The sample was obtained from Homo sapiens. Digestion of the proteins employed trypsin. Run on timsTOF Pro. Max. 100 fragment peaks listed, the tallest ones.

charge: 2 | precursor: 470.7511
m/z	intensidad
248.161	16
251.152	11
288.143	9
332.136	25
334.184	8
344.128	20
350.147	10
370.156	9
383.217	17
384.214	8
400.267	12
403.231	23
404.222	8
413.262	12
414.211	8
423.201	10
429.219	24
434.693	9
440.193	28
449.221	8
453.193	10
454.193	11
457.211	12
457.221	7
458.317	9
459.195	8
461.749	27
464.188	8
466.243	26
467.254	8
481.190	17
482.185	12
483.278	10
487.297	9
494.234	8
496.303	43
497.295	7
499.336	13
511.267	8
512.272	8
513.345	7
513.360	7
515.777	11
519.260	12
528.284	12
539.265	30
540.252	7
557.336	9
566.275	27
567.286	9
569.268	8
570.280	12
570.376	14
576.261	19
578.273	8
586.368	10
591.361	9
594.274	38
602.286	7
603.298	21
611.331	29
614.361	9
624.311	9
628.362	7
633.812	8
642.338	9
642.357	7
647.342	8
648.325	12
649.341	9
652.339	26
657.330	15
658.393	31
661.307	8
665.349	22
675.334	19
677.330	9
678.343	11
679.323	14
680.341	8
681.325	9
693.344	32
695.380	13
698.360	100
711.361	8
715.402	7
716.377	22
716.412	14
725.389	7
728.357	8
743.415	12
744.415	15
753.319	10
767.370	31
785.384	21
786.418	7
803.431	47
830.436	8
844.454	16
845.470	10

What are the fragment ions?
803.431 [y(7)], 594.274 [b(5)], 693.344 [b(6)], 566.275 [a(5)], 461.749 [prec-H2O++], 332.136 [b(3)-H2O], 665.349 [a(6)], 675.334 [b(6)-H2O], 576.261 [b(5)-H2O], 481.190 [b(4)], 248.161 [y(2)], 350.147 [b(3)], 453.193 [a(4)], 591.361 [y(5)], 786.418 [y(7)-NH3]

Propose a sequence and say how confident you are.
  HPDMLVTK	0.95